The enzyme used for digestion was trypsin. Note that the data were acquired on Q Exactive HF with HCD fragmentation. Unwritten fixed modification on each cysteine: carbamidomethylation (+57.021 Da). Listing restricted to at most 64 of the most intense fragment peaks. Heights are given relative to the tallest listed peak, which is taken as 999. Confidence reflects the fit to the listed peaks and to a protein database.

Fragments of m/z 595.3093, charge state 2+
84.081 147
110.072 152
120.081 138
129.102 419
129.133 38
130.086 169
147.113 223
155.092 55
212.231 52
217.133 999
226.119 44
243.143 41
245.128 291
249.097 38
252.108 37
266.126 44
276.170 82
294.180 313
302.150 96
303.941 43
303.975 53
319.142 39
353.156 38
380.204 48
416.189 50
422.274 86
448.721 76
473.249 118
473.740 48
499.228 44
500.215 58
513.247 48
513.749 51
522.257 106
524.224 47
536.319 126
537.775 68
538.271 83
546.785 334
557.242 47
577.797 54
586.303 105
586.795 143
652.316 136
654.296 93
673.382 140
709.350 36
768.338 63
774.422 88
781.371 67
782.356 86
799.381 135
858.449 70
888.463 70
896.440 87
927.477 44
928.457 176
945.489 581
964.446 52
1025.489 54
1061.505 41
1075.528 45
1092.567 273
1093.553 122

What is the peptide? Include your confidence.
PFGNTHNKFK
ID confidence: very high

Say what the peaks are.
m/z 84.081: imm(K-NH3)
m/z 110.072: imm(H)
m/z 120.081: imm(F)
m/z 129.102: y1-H2O
m/z 130.086: y1-NH3
m/z 147.113: y1
m/z 217.133: a2
m/z 243.143: int(NK)
m/z 245.128: b2
m/z 252.108: int(HN)
m/z 276.170: y2-H2O
m/z 294.180: y2
m/z 302.150: b3
m/z 319.142: b6-NH3²⁺
m/z 353.156: int(NTH)
m/z 380.204: int(HNK)
m/z 416.189: b4
m/z 422.274: y3
m/z 448.721: b8²⁺
m/z 473.249: y8²⁺
m/z 499.228: b5-H2O
m/z 500.215: b5-NH3
m/z 513.247: b9-H2O²⁺
m/z 513.749: b9-NH3²⁺
m/z 522.257: b9²⁺
m/z 536.319: y4
m/z 537.775: y9-H2O²⁺
m/z 538.271: y9-NH3²⁺
m/z 546.785: y9²⁺
m/z 586.303: precursor-H2O²⁺
m/z 586.795: precursor-NH3²⁺
m/z 654.296: b6
m/z 673.382: y5
m/z 768.338: b7
m/z 774.422: y6
m/z 888.463: y7
m/z 896.440: b8
m/z 927.477: y8-H2O
m/z 928.457: y8-NH3
m/z 945.489: y8
m/z 1025.489: b9-H2O
m/z 1075.528: y9-NH3
m/z 1092.567: y9